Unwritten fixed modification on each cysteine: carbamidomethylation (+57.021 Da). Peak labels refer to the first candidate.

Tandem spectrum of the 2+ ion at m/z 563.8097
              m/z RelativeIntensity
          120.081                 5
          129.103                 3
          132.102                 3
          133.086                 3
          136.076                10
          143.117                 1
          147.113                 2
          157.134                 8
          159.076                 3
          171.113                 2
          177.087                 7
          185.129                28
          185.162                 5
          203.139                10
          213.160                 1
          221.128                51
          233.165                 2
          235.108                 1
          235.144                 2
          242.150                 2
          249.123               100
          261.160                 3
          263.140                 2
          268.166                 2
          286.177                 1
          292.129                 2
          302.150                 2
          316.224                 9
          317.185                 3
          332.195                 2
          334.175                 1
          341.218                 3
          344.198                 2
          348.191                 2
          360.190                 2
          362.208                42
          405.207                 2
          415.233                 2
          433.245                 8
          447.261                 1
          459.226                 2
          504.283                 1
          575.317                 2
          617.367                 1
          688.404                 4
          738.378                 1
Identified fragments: 177.087 is y2 +AS | 213.160 is b2 +VI | 341.218 is b3 +Q | 504.283 is b4 +Y | 617.367 is b5 +L | 688.404 is b6 +A | 159.076 is y2-H2O | 185.162 is a2 | 136.076 is Y immonium
Possible identities:
* VIQYLAYVAS [0.85]
Mods: none
Calculated monoisotopic mass: 1125.6070 Da
Precursor error: -1.9 ppm
Matched intensity: 10%
Protein: Myosin-9 (MYH9, P35579)
Cleavage: one end was not made by the enzyme
Stretches of unproven order: V1-I2, Y7-V8, A9-S10

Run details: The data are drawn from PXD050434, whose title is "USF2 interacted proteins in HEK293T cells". organism=Homo sapiens. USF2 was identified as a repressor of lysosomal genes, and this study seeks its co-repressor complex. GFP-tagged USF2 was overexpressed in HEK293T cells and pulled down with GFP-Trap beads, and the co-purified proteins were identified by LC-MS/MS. Recorded for this sample: strain: HEK293T; material: cells; genotype: overexpression of GFP-USF2; treatment: GFP-Trap pull-down (bait GFP-USF2); extract: GFP-Trap eluate. The protease here was trypsin. Acquisition details: instrument Orbitrap Exploris 240, fragmentation HCD.